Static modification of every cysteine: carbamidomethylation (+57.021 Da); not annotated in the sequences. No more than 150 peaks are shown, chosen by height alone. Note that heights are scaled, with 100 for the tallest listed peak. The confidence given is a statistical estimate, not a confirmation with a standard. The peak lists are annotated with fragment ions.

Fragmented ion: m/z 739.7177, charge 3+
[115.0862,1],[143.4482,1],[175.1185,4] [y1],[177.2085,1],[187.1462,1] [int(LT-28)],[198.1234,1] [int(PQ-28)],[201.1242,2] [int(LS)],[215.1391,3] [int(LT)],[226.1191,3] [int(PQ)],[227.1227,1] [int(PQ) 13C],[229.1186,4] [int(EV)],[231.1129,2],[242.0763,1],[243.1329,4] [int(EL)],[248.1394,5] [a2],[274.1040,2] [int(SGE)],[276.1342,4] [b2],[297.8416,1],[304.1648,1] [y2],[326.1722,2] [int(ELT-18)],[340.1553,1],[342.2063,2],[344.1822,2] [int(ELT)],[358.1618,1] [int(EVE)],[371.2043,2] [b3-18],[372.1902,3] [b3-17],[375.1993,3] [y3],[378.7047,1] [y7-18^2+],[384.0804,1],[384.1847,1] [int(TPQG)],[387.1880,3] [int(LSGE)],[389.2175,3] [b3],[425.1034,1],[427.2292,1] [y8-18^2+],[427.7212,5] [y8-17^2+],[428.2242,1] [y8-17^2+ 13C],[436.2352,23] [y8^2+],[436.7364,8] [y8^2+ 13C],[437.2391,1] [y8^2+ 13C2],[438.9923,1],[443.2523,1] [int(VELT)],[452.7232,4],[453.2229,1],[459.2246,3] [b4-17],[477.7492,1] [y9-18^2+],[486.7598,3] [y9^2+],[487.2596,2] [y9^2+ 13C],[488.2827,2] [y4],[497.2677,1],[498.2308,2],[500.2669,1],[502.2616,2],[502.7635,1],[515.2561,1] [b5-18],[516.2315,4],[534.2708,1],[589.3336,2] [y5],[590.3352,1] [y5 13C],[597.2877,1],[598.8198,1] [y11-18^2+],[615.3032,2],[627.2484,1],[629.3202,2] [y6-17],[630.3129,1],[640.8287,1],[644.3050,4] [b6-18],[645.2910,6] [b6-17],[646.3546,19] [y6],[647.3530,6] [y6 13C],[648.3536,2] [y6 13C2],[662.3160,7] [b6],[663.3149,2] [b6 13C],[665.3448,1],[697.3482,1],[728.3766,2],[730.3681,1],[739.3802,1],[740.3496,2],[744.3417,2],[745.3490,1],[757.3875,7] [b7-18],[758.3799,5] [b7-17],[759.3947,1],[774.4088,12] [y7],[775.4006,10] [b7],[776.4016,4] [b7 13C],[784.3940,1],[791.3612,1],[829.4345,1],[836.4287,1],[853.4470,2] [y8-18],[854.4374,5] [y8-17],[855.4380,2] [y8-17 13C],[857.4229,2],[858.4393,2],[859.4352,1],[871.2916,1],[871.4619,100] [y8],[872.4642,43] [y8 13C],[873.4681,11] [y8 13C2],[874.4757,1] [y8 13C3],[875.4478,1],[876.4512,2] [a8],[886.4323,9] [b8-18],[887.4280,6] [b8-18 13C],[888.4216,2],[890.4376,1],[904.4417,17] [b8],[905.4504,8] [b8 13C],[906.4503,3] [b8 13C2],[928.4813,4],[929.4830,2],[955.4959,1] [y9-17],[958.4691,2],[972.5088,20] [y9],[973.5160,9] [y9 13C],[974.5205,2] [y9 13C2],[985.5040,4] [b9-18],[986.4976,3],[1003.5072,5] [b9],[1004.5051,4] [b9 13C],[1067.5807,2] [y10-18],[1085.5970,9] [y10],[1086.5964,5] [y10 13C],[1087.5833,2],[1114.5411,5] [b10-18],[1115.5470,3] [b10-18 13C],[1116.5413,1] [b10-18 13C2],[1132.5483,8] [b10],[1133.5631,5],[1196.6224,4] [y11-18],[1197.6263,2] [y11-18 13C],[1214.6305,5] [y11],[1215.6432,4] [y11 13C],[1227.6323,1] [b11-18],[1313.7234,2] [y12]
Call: QFLSGELEVELTPQGTLAER (99%)
PTMs: none | Theoretical neutral mass: 2216.1325 Da | Mass error: -0.5 ppm | Cleavages seen: 16 of 19 | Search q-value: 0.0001 | Protein match: Succinyl-CoA:3-ketoacid coenzyme A transferase 1, mitochondrial (Oxct1, B2GV06) | Protein positions: 125-144

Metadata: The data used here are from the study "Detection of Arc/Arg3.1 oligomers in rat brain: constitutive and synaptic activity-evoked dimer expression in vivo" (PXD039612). Source species: Rattus norvegicus. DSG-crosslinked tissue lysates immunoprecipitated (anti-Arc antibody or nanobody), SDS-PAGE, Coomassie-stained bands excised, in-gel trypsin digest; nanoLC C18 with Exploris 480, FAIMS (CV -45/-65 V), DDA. Cleaved with trypsin. Mass spectrometer: Orbitrap Exploris 480. Fragmentation method: HCD.